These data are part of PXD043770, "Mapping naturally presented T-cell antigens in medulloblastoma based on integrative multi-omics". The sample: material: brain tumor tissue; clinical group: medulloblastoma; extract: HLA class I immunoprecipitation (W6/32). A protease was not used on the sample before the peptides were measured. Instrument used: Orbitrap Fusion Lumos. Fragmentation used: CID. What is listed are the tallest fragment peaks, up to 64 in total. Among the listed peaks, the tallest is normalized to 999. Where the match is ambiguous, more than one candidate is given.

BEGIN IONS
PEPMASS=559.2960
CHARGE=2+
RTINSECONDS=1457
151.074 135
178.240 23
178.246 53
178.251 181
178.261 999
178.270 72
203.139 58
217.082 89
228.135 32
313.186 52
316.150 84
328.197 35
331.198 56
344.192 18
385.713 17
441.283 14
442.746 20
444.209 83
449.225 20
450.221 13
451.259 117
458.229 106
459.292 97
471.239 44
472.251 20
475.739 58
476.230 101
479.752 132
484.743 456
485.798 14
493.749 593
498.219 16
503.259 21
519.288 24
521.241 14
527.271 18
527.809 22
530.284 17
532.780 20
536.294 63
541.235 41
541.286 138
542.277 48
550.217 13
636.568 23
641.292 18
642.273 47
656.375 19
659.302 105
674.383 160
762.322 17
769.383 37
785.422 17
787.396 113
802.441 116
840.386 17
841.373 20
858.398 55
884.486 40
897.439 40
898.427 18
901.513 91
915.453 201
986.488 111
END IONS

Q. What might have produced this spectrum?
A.
  SEVQNTKQAL [0.99]

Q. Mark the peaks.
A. 203.139 is y2; 331.198 is y3; 459.292 is y4; 674.383 is y6; 802.441 is y7; 901.513 is y8; 451.259 is y8 2+; 217.082 is b2; 316.150 is b3; 444.209 is b4; 659.302 is b6; 787.396 is b7; 915.453 is b8; 458.229 is b8 2+; 986.488 is b9; 493.749 is b9 2+; 313.186 is y3-H2O; 441.283 is y4-H2O; 656.375 is y6-H2O; 785.422 is y7-NH3; 884.486 is y8-NH3; 442.746 is y8-NH3 2+; 641.292 is b6-H2O; 642.273 is b6-NH3; 769.383 is b7-H2O; 897.439 is b8-H2O; 898.427 is b8-NH3; 449.225 is b8-H2O 2+; 484.743 is b9-H2O 2+; 228.135 is VQ internal; 328.197 is KQA internal; 344.192 is NTK internal; 472.251 is QNTK internal

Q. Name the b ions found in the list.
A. b2, b3, b4, b6, b7, b8 and b9.

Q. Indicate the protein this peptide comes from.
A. Uveal autoantigen with coiled-coil domains and ankyrin repeats (UACA, Q9BZF9), residues 1206 to 1215.